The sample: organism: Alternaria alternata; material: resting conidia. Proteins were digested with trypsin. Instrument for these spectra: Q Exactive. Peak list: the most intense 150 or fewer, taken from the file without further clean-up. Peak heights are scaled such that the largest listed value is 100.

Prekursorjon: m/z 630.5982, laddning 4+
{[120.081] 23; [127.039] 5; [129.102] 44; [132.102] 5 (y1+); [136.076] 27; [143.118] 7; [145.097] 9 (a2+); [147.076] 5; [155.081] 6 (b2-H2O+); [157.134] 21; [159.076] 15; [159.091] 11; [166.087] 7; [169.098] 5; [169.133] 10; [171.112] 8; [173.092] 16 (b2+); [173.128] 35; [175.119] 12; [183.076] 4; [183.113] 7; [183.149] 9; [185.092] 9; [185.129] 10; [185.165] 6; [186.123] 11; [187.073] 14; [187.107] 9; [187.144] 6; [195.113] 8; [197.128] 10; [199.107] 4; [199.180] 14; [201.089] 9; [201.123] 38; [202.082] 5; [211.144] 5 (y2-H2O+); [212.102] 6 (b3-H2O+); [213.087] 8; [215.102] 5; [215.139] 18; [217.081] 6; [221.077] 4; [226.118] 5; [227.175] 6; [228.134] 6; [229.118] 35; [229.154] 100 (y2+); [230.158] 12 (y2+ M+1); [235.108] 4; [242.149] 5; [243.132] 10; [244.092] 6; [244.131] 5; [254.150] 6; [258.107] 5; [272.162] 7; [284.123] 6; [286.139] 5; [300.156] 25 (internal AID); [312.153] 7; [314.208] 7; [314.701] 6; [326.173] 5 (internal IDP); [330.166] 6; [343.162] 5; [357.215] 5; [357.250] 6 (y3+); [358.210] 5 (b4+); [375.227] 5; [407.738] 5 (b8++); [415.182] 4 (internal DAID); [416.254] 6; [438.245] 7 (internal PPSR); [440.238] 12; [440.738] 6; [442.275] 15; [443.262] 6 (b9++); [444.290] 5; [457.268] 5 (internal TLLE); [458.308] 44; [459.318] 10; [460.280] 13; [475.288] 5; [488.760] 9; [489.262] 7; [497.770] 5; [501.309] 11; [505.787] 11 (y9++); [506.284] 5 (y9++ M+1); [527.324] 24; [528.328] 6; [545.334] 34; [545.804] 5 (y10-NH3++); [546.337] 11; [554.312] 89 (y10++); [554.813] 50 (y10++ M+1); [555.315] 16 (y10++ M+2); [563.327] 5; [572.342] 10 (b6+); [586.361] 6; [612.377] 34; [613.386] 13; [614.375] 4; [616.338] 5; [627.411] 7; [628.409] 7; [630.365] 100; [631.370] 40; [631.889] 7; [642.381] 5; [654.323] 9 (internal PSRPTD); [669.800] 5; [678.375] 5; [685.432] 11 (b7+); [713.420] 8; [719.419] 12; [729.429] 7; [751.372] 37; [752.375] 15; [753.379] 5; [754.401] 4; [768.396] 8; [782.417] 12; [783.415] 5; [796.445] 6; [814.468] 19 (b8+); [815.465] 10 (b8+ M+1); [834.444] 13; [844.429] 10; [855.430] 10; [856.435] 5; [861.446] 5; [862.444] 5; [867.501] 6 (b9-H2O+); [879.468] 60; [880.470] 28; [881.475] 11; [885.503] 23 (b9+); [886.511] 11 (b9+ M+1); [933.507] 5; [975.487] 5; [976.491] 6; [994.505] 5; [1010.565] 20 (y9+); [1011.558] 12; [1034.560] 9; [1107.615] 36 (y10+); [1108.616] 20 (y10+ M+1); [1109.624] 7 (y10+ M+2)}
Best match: ATGKTLLEAIDAIDPPSRPTDKPL (0.90)
Modified residues: none
Explained intensity: 30%
Backbone bonds with an ion: 11 of 23
Precursor neutral mass: 2518.364 Da